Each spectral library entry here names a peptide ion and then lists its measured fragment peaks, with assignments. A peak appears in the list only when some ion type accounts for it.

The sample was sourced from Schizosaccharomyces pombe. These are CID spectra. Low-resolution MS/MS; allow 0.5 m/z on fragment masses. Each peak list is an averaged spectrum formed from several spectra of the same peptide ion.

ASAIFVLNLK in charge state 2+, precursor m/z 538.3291
212.10,0.11 <b3-H2O>
315.30,0.16 <a4>
343.20,0.23 <b4>
374.20,0.45 <y3>
490.40,0.10 <b5>
529.50,0.62 <precursor-H2O²⁺>
586.30,0.21 <y5>
589.40,0.18 <b6>
702.40,0.39 <b7>
733.50,1.00 <y6>
846.60,0.17 <y7>
917.60,0.16 <y8>
Match probability: 0.99

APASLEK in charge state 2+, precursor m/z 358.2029
129.10,0.04 <y1-H2O>
141.20,0.06 <a2>
147.20,0.04 <y1>
169.10,0.08 <b2>
240.10,0.04 <b3>
276.30,0.03 <y2>
322.70,1.00 <y6²⁺>
348.90,0.50 <precursor-H2O²⁺>
476.30,0.08 <y4>
547.30,0.46 <y5>
548.40,0.08 <y5 M+1>
569.40,0.03 <b6>
644.40,0.09 <y6>
Match probability: 0.95

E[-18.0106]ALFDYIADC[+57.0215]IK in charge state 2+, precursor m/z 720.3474
443.40,0.17 <b4>
535.30,1.00 <y4>
558.20,0.48 <b5>
606.20,1.00 <y5>
711.00,0.61 <precursor-H2O²⁺>
834.30,0.79 <b7>
882.60,0.33 <y7>
905.30,0.66 <b8>
997.50,0.49 <y8>
1293.50,0.50 <b11>
Match probability: 0.99

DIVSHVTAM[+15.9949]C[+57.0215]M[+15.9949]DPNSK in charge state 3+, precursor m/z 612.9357
201.10,0.13 <a2>
229.20,0.12 <b2>
434.30,0.10 <y7²⁺>
445.10,0.26 <y4>
507.80,0.31 <y8²⁺>
537.30,0.15 <y14³⁺>
543.40,0.30 <y9²⁺>
560.40,0.25 <y5>
566.10,0.13 <b10²⁺>
594.20,0.15 <y10²⁺>
639.30,0.14 <b11²⁺>
696.90,0.20 <b12²⁺>
752.40,0.14 <b7>
755.70,0.28 <y13²⁺>
796.00,0.39 <y14-H2O²⁺>
804.70,1.00 <y14²⁺>
823.60,0.13 <b8>
837.00,0.10 <b15-H2O²⁺>
846.00,0.17 <b15²⁺>
867.30,0.18 <y7>
Match probability: 0.99